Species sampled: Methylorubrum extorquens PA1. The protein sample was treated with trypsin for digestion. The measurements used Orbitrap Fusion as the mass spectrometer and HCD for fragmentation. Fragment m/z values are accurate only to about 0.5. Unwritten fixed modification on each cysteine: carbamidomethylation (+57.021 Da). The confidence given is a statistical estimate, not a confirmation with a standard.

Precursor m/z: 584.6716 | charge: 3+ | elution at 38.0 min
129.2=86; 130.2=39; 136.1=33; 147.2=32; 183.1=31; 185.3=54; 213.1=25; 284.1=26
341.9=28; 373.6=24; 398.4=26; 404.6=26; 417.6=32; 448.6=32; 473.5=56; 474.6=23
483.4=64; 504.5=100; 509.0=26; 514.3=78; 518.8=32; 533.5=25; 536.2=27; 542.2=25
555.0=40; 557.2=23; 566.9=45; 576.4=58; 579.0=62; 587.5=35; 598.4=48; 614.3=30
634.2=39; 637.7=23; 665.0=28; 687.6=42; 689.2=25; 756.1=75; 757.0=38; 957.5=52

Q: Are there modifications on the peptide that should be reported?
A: No, nothing to report.

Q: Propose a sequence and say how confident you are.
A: KIHVDVDASSINKVVK [0.99]

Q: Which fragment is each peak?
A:
129.2,y1-H2O
147.2,y1
404.6,b7++
473.5,y4 or y9++
483.4,b9++
504.5,y14+++
536.2,b15+++ or y15-H2O+++
542.2,y15+++
579.0,parent-H2O+++
587.5,y5
637.7,y12++
687.6,y13++
756.1,y14++

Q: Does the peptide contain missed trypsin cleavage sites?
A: Yes; the enzyme missed 2, after K1 and K13.

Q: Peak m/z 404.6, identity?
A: The peak at m/z 404.6 comes from b7++, that is, the first 7 residues (KIHVDVD), charge 2+.